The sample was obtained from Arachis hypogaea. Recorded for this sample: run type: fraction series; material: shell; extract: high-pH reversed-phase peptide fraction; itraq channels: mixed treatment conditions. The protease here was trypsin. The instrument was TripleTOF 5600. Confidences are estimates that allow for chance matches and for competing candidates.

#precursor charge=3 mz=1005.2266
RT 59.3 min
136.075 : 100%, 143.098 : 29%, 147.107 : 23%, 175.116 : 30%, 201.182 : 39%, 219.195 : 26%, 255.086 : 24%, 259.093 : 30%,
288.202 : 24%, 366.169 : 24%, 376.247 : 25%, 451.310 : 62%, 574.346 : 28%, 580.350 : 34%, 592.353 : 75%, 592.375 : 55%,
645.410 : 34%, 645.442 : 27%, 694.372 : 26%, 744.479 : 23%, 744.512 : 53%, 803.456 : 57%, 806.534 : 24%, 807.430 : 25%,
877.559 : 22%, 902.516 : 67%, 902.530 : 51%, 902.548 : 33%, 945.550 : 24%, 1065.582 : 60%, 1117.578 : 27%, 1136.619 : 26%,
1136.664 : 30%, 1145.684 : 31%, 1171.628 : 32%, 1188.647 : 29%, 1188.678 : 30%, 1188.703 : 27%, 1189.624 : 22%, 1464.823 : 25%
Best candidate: [iTRAQ8plex]-AGVLVGSGMGGLTVFSDGVQALIEK[iTRAQ8plex]
Estimated confidence: good, 90%
Chemical formula: C120[13C]14H225N33[15N]2O40S | Mass error: -6.6 ppm | Bonds covered: 7 of 24 | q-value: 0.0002
Matched peaks: 376.247 [b(1)]; 451.310 [y(1)]; 580.350 [y(2)]; 645.410 [b(4)]; 744.479 [b(5)]; 877.559 [y(5)]; 945.550 [b(8)]